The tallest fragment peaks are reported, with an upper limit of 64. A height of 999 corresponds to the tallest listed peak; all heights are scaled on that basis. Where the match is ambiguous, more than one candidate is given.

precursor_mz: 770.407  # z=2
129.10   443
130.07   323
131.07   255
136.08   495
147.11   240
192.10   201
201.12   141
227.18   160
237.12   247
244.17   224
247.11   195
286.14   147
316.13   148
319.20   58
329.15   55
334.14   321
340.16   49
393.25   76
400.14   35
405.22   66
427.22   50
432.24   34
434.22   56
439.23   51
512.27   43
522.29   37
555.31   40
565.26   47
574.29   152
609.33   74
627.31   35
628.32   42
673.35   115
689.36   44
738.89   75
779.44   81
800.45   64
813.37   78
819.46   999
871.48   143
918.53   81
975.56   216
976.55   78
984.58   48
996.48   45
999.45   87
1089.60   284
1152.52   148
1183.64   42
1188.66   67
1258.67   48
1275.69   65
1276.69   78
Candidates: {"YTSVNGVPLSEFVK": "99%"}
PTMs: none
Molecular formula: C71H110N16O22
Matched intensity: 60%
Cleavages seen: 10 of 13
Species: Plasmodium falciparum
Measured neutral mass: 1538.799 Da
Order taken from the database: Y1-T2, P8-L9, F12-V13
Fragment assignments: [(129.10, "y1-H2O"), (136.08, "imm Y"), (147.11, "y1"), (201.12, "int. LS"), (237.12, "a2"), (247.11, "b2-H2O"), (334.14, "b3-H2O"), (393.25, "y3"), (427.22, "int. PLSE"), (522.29, "y4"), (565.26, "b5"), (574.29, "int. PLSEF"), (609.33, "y5"), (673.35, "int. PLSEFV"), (819.46, "y7"), (918.53, "y8"), (975.56, "y9"), (1089.60, "y10"), (1188.66, "y11"), (1258.67, "y12-NH3"), (1275.69, "y12"), (1276.69, "y12 iso1")]

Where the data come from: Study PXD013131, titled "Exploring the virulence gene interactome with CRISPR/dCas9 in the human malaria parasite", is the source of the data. The sample is from Plasmodium falciparum 3D7. Sample conditions: strain: 3D7. The peptides come from proteins digested with trypsin. Measured on Q Exactive HF-X (HCD).